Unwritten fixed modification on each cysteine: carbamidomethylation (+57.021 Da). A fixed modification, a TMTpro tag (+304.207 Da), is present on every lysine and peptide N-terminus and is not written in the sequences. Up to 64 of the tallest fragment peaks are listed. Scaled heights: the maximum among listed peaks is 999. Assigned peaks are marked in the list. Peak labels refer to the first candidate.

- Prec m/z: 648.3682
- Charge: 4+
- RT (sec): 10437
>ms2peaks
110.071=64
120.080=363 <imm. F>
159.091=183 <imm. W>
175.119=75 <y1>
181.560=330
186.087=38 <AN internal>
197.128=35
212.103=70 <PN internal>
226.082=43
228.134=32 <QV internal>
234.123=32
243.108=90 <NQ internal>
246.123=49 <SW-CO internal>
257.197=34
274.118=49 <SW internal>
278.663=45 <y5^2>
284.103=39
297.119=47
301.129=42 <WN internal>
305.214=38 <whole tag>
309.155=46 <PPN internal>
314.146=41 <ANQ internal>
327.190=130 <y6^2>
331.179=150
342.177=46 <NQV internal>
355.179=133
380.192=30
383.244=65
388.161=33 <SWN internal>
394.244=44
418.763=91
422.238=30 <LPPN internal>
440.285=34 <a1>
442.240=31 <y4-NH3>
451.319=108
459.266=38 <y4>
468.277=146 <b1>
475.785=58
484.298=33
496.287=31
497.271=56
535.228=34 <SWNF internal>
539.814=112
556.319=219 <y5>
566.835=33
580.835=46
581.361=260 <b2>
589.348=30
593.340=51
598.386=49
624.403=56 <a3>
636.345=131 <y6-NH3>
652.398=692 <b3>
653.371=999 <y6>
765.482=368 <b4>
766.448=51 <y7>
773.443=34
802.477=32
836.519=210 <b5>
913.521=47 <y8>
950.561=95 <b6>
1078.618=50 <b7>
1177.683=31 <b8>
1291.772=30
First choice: YLALANQVLSWNFLPPNLGR
How sure: high, 99%
Modifications: only the fixed ones; Elemental formula: C116[13C]7H189N29[15N]2O30; Precursor error: +1.7 ppm; Intensity explained: 73%; Protein: Exportin-4 (XPO4, Q9C0E2); Residues: 226-245; Order taken from the database: L9-N12, N17-G19

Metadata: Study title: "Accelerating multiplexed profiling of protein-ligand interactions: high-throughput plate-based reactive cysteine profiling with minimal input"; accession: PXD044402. Origin (species): Homo sapiens. Digestion of the proteins employed trypsin. Instrument and fragmentation method: Orbitrap Eclipse, HCD.